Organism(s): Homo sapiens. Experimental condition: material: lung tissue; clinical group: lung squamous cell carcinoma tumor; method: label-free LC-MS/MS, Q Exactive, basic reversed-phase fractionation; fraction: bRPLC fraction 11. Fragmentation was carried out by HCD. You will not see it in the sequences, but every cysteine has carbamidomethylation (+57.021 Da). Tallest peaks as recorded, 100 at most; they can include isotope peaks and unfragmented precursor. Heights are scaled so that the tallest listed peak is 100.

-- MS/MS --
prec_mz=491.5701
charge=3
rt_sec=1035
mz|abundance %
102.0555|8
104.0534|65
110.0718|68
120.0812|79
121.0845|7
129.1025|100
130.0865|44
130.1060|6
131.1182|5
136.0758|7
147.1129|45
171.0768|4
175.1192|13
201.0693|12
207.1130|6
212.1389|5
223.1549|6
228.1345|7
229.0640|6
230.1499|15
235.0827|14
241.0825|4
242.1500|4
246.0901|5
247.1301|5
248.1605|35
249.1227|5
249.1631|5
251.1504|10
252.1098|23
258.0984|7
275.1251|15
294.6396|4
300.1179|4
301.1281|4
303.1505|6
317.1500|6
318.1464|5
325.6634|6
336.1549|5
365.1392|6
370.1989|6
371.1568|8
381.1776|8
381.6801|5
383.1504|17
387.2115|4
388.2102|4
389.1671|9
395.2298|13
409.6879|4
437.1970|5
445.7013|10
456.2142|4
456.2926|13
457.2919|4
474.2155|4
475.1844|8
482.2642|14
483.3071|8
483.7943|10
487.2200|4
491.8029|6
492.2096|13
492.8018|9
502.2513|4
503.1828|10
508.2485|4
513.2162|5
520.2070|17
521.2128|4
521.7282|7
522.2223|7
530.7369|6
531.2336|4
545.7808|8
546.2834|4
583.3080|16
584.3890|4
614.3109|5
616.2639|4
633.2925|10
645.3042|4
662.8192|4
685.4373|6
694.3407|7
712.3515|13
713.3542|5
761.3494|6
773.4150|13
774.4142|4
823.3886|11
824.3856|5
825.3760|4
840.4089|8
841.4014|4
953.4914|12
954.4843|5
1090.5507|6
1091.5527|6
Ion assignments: 102.0555 [imm. E], 104.0534 [imm. M], 110.0718 [imm. H], 120.0812 [imm. F], 121.0845 [imm. F iso1], 129.1025 [y1-H2O], 130.0865 [y1-NH3], 130.1060 [y1-H2O iso1], 147.1129 [y1], 223.1549 [internal-HL-CO], 229.0640 [b2-NH3], 230.1499 [y2-H2O], 242.1500 [internal-LQ], 246.0901 [b2], 247.1301 [internal-HH-CO], 248.1605 [y2], 249.1227 [internal-FT], 249.1631 [y2 iso1], 251.1504 [internal-HL], 252.1098 [internal-NH], 275.1251 [internal-HH], 317.1500 [b5++], 318.1464 [internal-TSF-H2O], 336.1549 [internal-TSF], 365.1392 [b3-H2O], 381.1776 [b6++], 381.6801 [b6++ iso1], 383.1504 [b3], 388.2102 [internal-HHL], 389.1671 [internal-NHH], 395.2298 [y3], 445.7013 [b7++], 482.2642 [y4], 487.2200 [b8-H2O++], 502.2513 [internal-NHHL], 503.1828 [b4-NH3], 508.2485 [internal-HLQE], 520.2070 [b4], 521.2128 [b4 iso1], 530.7369 [b9-H2O++], 531.2336 [b9-H2O++ iso1], 545.7808 [y9++], 546.2834 [y9++ iso1], 583.3080 [y5], 614.3109 [y10++], 616.2639 [b5-NH3], 633.2925 [b5], 662.8192 [y11-NH3++], 694.3407 [y6-H2O], 712.3515 [y6], 713.3542 [y6 iso1], 761.3494 [b6], 823.3886 [y7-NH3], 824.3856 [y7-NH3 iso1], 840.4089 [y7], 953.4914 [y8], 1090.5507 [y9], 1091.5527 [y9 iso1]
Proposed peptides:
* MNHHLQETSFTK | 99%
Precursor mass error: +0.5 ppm
Explained intensity: 75%
Backbone bonds with an ion: 10 of 11
Order not shown by the fragments: M1-N2